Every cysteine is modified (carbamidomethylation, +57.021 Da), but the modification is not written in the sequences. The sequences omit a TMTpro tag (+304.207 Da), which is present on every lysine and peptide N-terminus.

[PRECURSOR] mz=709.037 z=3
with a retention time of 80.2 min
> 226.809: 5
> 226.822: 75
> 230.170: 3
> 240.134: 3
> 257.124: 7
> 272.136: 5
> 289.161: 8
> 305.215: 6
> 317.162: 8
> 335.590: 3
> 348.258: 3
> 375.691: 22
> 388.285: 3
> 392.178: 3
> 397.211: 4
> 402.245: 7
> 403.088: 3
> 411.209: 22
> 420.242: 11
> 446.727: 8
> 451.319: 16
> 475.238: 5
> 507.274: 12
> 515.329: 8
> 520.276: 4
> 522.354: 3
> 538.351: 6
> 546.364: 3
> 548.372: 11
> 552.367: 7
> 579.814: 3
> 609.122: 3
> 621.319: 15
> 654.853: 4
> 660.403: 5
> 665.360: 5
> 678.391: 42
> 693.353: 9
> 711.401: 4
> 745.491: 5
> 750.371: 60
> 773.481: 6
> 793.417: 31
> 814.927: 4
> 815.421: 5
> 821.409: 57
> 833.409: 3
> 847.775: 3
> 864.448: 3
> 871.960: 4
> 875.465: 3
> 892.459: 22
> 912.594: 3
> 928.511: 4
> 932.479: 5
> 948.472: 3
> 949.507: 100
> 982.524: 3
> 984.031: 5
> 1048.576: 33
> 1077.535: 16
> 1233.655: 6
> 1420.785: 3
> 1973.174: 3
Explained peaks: {"289.161": "y2", "402.245": "y3", "515.329": "y4", "678.391": "y5", "793.417": "y6", "397.211": "y6++", "949.507": "y8", "1048.576": "y9", "1233.655": "y11", "420.242": "b1", "507.274": "b2", "693.353": "b3", "750.371": "b4", "821.409": "b5", "1077.535": "b8", "272.136": "y2-NH3", "875.465": "y7-NH3", "932.479": "y8-NH3", "579.814": "y10-H2O++", "665.360": "a3", "257.124": "int. AGQ", "392.178": "int. DYL", "305.215": "whole tag"}
Leading candidate: DSWGAAGQVGVDYLINR
Est. probability: 0.99
Also possible: none found
Molecular formula: C88[13C]7H146N24[15N]2O29 | Calculated mass: 2124.0925 Da | Intensity explained: 58% | Bond coverage: 13 of 16 | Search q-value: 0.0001 | Residues whose order the peaks leave open: G7-Q8, G10-V11, N16-R17

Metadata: Protease: trypsin. Spectra from Orbitrap Fusion Lumos.